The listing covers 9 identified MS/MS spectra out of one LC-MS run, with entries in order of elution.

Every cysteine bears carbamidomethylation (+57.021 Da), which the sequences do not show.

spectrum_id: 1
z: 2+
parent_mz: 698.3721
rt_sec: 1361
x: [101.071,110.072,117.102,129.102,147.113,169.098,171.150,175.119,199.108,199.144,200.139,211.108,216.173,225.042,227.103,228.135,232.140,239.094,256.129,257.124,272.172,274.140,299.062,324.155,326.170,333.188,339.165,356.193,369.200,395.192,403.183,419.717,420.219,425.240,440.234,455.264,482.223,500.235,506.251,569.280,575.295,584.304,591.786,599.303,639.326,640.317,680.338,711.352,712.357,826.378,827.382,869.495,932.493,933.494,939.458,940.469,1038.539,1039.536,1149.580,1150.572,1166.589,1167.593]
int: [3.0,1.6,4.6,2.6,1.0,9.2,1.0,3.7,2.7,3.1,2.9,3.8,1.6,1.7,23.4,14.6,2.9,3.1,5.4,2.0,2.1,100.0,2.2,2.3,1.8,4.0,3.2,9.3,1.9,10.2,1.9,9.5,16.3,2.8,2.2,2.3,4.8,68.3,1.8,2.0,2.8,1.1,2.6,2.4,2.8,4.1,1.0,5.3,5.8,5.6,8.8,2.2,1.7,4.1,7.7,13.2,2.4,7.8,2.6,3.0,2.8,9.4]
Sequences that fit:
#1 VQQVLDAAEAHGR isolated at M+2, fairly confident, 90%
Protein match: Ribonuclease J (rnj, Q0RDU7)
Precursor neutral mass: 1394.730 Da (M+2 peak)
Fragment ions:
175.12 y1
232.14 y2
369.20 y3
440.23 y4
569.28 y5
640.32 y6
711.35 y7
826.38 y8
939.46 y9
1038.54 y10
1166.59 y11
228.14 b2
356.19 b3
455.26 b4
211.11 b2-NH3
339.17 b3-NH3
200.14 a2
101.07 immonium Q
110.07 immonium H
712.36 y7 isotope
827.38 y8 isotope
940.47 y9 isotope
1039.54 y10 isotope
1167.59 y11 isotope

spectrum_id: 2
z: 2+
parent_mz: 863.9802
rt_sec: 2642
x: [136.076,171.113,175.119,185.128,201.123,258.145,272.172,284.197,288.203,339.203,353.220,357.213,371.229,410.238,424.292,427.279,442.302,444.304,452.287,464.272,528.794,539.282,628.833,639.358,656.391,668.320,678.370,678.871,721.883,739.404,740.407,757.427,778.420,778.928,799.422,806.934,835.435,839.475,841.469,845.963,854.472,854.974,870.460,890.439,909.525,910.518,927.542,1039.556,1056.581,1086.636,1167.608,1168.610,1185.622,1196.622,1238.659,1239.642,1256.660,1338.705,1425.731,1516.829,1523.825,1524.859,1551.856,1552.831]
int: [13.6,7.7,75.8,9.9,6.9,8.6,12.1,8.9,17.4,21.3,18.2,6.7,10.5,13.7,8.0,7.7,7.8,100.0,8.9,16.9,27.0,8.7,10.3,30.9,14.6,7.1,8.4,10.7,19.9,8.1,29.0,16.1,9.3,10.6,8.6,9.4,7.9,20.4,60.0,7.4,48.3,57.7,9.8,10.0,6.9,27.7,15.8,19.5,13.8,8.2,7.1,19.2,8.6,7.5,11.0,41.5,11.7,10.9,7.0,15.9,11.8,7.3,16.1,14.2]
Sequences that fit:
#1 LGLSVAEEAVTPDRIR isolated at M+1, confident, 99%
Protein match: Branched-chain amino acid aminotransferase (FRAAL4661, Q0RGT3)
Precursor neutral mass: 1725.946 Da (M+1 peak)
Fragment ions:
175.12 y1
288.20 y2
444.30 y3
656.39 y5
757.43 y6
927.54 y8
464.27 y8++
1056.58 y9
528.79 y9++
1185.62 y10
1256.66 y11
628.83 y11++
678.37 y12++
721.88 y13++
778.42 y14++
806.93 y15++
171.11 b2
284.20 b3
371.23 b4
799.42 b8
870.46 b9
427.28 y3-NH3
639.36 y5-NH3
740.41 y6-NH3
839.48 y7-NH3
909.53 y8-H2O
910.52 y8-NH3
1039.56 y9-NH3
1238.66 y11-H2O
1239.64 y11-NH3
1338.71 y12-NH3
1425.73 y13-NH3
353.22 b4-H2O
452.29 b5-H2O
854.47 prec-H2O++
854.97 prec-NH3++
201.12 internal LS
258.15 internal GLS
357.21 internal GLSV
678.87 y12++ isotope
778.93 y14++ isotope

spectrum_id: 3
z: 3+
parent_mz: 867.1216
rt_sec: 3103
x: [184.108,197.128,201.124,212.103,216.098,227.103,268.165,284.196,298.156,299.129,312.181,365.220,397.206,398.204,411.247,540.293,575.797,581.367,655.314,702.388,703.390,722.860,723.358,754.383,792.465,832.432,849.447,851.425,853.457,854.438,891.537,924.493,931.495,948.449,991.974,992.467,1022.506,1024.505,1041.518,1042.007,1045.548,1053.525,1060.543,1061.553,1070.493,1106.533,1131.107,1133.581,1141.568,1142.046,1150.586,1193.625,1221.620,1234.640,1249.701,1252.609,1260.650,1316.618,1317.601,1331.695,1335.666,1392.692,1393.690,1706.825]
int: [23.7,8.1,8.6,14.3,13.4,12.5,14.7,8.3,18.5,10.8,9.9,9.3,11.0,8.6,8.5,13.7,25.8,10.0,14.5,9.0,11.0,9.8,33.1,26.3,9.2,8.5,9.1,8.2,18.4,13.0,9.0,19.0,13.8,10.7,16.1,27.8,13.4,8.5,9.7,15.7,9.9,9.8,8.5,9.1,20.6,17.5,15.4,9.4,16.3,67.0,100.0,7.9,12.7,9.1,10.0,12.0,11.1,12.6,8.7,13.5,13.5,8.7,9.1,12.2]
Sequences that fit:
#1 NPPAVTVIVGGAEGNAPEAVVDEVHR isolated at M+2, confident, 99%
Protein match: CdaR GGDEF-like domain-containing protein (FRAAL5667, Q0RE15)
Precursor neutral mass: 2598.343 Da (M+2 peak)
Fragment ions:
312.18 y2
411.25 y3
540.29 y4
655.31 y5
754.38 y6
853.46 y7
924.49 y8
1053.53 y9
1150.59 y10
575.80 y10++
1221.62 y11
1335.67 y12
1392.69 y13
1706.83 y17
1193.63 y24++
212.10 b2
792.47 b8
891.54 b9
184.11 a2
268.17 internal PAV
365.22 internal PPAV
397.21 internal PEAV
581.37 internal PAVTVI
1393.69 y13 isotope

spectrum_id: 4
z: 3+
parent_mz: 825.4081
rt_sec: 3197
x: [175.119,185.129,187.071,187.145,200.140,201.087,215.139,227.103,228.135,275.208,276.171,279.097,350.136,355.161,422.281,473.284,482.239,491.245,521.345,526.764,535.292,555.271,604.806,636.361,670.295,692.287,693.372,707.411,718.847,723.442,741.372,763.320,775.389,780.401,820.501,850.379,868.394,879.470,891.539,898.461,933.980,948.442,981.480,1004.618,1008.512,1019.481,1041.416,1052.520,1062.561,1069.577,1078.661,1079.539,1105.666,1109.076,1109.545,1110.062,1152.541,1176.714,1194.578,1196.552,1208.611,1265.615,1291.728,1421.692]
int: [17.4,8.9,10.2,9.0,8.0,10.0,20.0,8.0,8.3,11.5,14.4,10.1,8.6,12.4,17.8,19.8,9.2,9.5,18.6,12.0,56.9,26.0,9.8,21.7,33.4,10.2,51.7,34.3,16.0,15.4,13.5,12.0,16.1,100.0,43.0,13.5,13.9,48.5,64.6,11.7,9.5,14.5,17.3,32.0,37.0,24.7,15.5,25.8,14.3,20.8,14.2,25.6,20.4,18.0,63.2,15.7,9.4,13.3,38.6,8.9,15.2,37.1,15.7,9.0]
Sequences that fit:
#1 WRPDDPTLAGVADAEVSGYGGLAR isolated at M+1, confident, 99%
Protein match: Methyltransferase (FRAAL3172, Q0RKY9)
Precursor neutral mass: 2473.202 Da (M+1 peak)
Fragment ions:
175.12 y1
473.28 y5
693.37 y7
780.40 y8
879.47 y9
1008.51 y10
1194.58 y12
1265.62 y13
1421.69 y15
555.27 b4
670.30 b5
868.39 b7
981.48 b8
491.25 b8++
1052.52 b9
526.76 b9++
1109.55 b10
1208.61 b11
604.81 b11++
850.38 b7-H2O
482.24 b8-H2O++
185.13 internal LA
187.07 internal AD
187.15 internal TL-CO
201.09 internal AE
215.14 internal TL
228.14 internal AGV

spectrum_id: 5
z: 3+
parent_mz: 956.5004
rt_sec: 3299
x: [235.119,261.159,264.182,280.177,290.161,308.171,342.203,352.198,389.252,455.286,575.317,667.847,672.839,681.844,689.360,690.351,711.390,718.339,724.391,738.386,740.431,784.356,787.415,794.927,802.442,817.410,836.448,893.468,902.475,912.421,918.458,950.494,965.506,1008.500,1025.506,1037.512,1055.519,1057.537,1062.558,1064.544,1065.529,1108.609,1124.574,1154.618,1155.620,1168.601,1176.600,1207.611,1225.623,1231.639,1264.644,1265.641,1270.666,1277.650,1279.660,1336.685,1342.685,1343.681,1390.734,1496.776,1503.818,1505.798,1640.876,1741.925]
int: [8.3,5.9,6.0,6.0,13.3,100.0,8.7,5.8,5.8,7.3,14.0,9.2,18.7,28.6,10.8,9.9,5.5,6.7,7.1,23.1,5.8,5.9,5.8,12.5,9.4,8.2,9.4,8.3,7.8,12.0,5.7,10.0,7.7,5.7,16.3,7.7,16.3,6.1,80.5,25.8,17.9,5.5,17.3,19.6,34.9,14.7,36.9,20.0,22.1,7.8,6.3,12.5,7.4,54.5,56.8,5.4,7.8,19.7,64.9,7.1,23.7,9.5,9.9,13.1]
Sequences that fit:
#1 LGHPSEYGALVTHILTNPYLNGETIR isolated at M+2, confident, 99%
Protein match: 3-hydroxyacyl-CoA dehydrogenase type II (Short-chain type dehydrogenase/reductase) (FRAAL3518, Q0RJZ9)
Precursor neutral mass: 2866.479 Da (M+2 peak)
Fragment ions:
389.25 y3
575.32 y5
689.36 y6
802.44 y7
965.51 y8
1062.56 y9
1176.60 y10
1277.65 y11
1390.73 y12
1503.82 y13
1640.88 y14
1741.93 y15
1279.66 y23++
308.17 b3
784.36 b7
912.42 b9
1025.51 b10
1124.57 b11
1225.62 b12
681.84 b13++
738.39 b14++
794.93 b15++
902.48 b17++
1270.67 y23-H2O++
290.16 b3-H2O
1207.61 b12-H2O
672.84 b13-H2O++
836.45 b16-H2O++
893.47 b17-H2O++
280.18 a3
235.12 internal HP
352.20 internal THI

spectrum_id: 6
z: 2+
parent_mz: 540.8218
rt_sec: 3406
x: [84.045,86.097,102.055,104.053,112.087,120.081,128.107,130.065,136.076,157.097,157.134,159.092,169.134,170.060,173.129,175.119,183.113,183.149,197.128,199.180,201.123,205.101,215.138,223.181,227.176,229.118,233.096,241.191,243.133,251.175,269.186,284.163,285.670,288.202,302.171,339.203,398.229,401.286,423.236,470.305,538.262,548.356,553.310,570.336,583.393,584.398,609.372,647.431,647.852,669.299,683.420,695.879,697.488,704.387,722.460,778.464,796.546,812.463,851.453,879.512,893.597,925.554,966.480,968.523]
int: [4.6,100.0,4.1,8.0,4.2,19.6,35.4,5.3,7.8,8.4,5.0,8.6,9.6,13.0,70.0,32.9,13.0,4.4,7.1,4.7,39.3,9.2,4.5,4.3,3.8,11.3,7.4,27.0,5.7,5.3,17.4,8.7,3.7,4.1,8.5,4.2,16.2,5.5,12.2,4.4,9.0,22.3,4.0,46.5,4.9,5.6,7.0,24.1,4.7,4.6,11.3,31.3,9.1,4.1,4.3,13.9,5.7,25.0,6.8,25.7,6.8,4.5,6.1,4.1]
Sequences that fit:
#1 SLTMVFLIR isolated at M+1, confident, 99%
Protein match: Type I restriction enzyme endonuclease subunit (FRAAL4994, Q0RFV5)
Precursor neutral mass: 1079.629 Da (M+1 peak)
Fragment ions:
175.12 y1
288.20 y2
401.29 y3
548.36 y4
647.43 y5
778.46 y6
879.51 y7
201.12 b2
302.17 b3
183.11 b2-H2O
284.16 b3-H2O
173.13 a2
197.13 internal LT-H2O
199.18 internal LI-CO
205.10 internal TM-CO
215.14 internal LT
227.18 internal LI
233.10 internal TM
86.10 immonium L/I
104.05 immonium M
112.09 immonium R-NH3
120.08 immonium F

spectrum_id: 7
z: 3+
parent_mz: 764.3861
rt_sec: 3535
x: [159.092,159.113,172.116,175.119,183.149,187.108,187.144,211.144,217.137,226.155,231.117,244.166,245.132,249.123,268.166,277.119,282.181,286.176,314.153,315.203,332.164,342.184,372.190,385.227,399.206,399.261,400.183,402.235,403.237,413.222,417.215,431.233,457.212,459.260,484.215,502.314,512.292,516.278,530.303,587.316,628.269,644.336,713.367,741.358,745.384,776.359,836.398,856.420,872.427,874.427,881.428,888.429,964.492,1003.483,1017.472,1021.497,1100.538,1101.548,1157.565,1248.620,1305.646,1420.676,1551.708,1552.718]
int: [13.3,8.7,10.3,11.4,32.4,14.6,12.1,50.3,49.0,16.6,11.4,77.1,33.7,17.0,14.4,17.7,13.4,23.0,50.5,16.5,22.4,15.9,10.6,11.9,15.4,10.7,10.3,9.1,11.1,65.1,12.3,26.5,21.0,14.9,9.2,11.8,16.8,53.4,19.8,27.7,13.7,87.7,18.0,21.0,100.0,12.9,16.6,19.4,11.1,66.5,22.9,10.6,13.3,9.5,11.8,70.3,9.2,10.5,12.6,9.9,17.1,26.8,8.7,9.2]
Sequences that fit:
#1 MLSVVPLMN(deam)GGGLFETGAGGSAPK, confident, 98%
Precursor error: +1.2 ppm
Protein match: Isocitrate dehydrogenase [NADP] (icd, Q0RKL6)
Precursor neutral mass: 2290.136 Da
Fragment ions:
244.17 y2
315.20 y3
402.24 y4
459.26 y5
516.28 y6
587.32 y7
644.34 y8
745.38 y9
874.43 y10
1021.50 y11
1248.62 y14
1305.65 y15
1420.68 y16
1551.71 y17
776.36 y17++
881.43 y19++
245.13 b2
332.16 b3
431.23 b4
530.30 b5
1100.54 b11
1157.57 b12
226.16 y2-H2O
856.42 y10-H2O
1003.48 y11-H2O
872.43 y19-H2O++
314.15 b3-H2O
413.22 b4-H2O
512.29 b5-H2O
217.14 a2
403.24 a4
159.11 internal SV-CO
183.15 internal PL-CO
187.11 internal SV
211.14 internal PL
249.12 internal FE-CO
268.17 internal SVV-H2O
277.12 internal FE
286.18 internal SVV
342.18 internal PLM
399.26 internal LSVV
457.21 internal PLMN(deam)
1101.55 b11 isotope
1552.72 y17 isotope

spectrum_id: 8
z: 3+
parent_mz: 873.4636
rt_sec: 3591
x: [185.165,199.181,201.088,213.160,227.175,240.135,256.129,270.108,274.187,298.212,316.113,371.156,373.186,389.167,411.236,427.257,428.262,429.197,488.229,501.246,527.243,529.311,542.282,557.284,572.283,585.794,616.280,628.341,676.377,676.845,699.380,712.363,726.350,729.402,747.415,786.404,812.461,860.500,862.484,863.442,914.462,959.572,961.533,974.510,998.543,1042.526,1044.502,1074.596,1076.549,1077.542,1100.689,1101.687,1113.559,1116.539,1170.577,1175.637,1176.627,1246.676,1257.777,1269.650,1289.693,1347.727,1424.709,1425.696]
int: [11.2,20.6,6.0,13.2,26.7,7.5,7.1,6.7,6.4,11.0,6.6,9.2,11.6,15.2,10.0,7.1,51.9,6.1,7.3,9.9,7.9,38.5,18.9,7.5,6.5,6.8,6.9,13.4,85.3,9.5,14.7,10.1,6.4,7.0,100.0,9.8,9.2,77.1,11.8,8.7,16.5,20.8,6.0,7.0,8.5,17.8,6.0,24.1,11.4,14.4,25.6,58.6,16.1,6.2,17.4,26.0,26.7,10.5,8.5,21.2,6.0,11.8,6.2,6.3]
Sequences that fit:
#1 ILAEDPFQQAGVTATDVIAFTPVGR isolated at M+2, confident, 99%
Protein match: YCII-related domain-containing protein (FRAAL3734, Q0RJD5)
Precursor neutral mass: 2617.369 Da (M+2 peak)
Fragment ions:
428.26 y4
529.31 y5
676.38 y6
747.42 y7
860.50 y8
959.57 y9
1074.60 y10
1175.64 y11
1246.68 y12
1347.73 y13
227.18 b2
298.21 b3
427.26 b4
542.28 b5
786.40 b7
914.46 b8
1042.53 b9
1113.56 b10
1170.58 b11
1269.65 b12
411.24 y4-NH3
729.40 y7-H2O
1424.71 b14-NH3
199.18 a2
185.17 internal VI-CO
201.09 internal AE
213.16 internal VI
316.11 internal AED
373.19 internal PFQ
389.17 internal TATD
429.20 internal LAED
501.25 internal PFQQ
572.28 internal PFQQA

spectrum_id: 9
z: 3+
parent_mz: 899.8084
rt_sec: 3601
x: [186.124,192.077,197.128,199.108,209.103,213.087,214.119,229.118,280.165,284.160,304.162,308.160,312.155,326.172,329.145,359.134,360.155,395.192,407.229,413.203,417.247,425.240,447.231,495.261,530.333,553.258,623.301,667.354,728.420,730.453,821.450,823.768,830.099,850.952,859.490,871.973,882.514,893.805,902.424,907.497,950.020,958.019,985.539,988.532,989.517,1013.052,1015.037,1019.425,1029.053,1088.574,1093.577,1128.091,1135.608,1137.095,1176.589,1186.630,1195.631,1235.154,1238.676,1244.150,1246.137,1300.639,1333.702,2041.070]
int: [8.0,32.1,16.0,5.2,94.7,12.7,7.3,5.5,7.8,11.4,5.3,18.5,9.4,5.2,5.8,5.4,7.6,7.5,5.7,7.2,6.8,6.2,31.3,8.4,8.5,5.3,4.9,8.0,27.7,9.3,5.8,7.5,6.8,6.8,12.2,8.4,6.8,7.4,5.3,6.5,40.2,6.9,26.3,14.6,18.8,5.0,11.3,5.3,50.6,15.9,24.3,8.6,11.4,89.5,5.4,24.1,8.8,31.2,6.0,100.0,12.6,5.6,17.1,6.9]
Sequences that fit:
#1 AHPDVFNTLLQILEDGRLTDSQGR isolated at M+2, fairly confident, 90%
Protein match: ATP-dependent protease, Hsp 100, part of multi-chaperone system with DnaK, DnaJ, and GrpE (clpB, Q0RB85)
Precursor neutral mass: 2696.403 Da (M+2 peak)
Fragment ions:
447.23 y4
989.52 y9
495.26 y9++
850.95 y15++
907.50 y16++
958.02 y17++
1015.04 y18++
1088.57 y19++
1195.63 y21++
1244.15 y22++
209.10 b2
1186.63 y21-H2O++
1235.15 y22-H2O++
312.16 internal PDV

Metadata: The sample derives from Frankia alni ACN14a. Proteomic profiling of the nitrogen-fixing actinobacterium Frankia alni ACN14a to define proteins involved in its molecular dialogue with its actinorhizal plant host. Proteins briefly run into SDS-PAGE, excised as a single band, trypsin-digested; peptides analysed by nanoLC-MS/MS on a Q Exactive HF. Conditions of this sample: strain: ACN14a. The proteins had been digested by trypsin.